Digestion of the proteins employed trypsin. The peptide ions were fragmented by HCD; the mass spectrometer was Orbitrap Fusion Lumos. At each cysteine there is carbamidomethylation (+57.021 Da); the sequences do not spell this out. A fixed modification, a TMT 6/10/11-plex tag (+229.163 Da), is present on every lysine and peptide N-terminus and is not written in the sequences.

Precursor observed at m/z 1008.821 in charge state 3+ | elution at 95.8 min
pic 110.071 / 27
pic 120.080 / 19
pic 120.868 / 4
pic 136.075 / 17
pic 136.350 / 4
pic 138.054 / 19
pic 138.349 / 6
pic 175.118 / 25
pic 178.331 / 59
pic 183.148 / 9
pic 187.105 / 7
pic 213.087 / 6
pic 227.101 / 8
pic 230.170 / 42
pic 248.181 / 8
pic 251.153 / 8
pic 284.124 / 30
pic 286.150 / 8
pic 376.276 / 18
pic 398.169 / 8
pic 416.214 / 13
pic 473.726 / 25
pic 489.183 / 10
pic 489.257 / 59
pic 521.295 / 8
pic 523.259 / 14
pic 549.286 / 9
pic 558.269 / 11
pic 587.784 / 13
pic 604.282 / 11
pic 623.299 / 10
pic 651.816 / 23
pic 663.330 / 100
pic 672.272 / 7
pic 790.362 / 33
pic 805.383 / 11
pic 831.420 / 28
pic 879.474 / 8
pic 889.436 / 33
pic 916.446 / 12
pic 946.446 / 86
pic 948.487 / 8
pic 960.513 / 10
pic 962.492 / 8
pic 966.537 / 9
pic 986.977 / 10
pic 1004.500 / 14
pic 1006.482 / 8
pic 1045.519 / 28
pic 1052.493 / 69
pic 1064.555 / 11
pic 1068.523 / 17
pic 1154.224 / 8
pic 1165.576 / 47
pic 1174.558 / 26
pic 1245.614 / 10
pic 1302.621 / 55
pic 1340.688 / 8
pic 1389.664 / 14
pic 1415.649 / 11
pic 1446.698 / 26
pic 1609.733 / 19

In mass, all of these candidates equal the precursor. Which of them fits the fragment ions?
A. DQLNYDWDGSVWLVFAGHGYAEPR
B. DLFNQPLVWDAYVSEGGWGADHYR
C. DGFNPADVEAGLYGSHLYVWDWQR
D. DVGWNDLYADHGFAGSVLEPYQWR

C - DGFNPADVEAGLYGSHLYVWDWQR. Match counts for b and y ions: 1 for A, 1 for B, 22 for C and 3 for D.

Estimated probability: 0.99
Peaks accounted for: Imm-H (110.071); Imm-F (120.080); Imm-Y (136.075); y(1) (175.118); whole tag (230.170); internal PAD (284.124); y(2)-NH3 (286.150); internal NPAD (398.169); y(3) (489.257); a(3) (521.295); b(3) (549.286); y(4) (604.282); y(9)^2+ (651.816); b(4) (663.330); y(5) (790.362); y(12)^2+ (805.383); b(6) (831.420); y(6) (889.436); b(7) (946.446); b(17)^2+ (986.977); b(8) (1045.519); y(7) (1052.493); b(18)^2+ (1068.523); y(8) (1165.576); b(9) (1174.558); b(10) (1245.614); b(11) (1302.621); y(10) (1389.664); y(11) (1446.698); y(12) (1609.733)